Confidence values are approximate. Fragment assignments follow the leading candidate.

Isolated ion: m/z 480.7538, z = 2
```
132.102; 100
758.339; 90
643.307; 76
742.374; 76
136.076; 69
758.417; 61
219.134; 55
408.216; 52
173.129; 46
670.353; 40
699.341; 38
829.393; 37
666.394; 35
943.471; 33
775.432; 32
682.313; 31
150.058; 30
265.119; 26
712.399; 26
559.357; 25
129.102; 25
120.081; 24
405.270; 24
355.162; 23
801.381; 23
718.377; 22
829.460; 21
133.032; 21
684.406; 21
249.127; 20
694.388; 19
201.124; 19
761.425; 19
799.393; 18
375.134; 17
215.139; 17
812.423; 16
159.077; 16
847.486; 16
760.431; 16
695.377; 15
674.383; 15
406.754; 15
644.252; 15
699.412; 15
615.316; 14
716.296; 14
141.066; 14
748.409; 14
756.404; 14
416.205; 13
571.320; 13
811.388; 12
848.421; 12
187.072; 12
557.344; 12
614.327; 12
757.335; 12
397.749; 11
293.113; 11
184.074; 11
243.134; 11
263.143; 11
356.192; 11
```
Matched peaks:
132.102  y1
201.124  y2-18
215.139  a2
219.134  y2
243.134  b2
643.307  b5
718.377  y6
742.374  b6
811.388  b7-18
Proposed peptide: IERDEVSL [95%]
Mods: none | Precursor mass error: +0.7 ppm | Backbone bonds with an ion: 4 of 7 | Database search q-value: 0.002 | From protein: E3 ubiquitin-protein ligase BRE1A (RNF20, Q5VTR2) | Organism: Homo sapiens | Precursor neutral mass: 959.493 Da

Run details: Sample organism: Homo sapiens. Conditions of this sample: material: primary tumor tissue (large intestine); clinical group: colorectal adenocarcinoma; extract: HLA class I peptides (W6/32 immunoprecipitation). The peptides were measured without protease digestion. Tandem mass spectra were obtained on Orbitrap Ascend.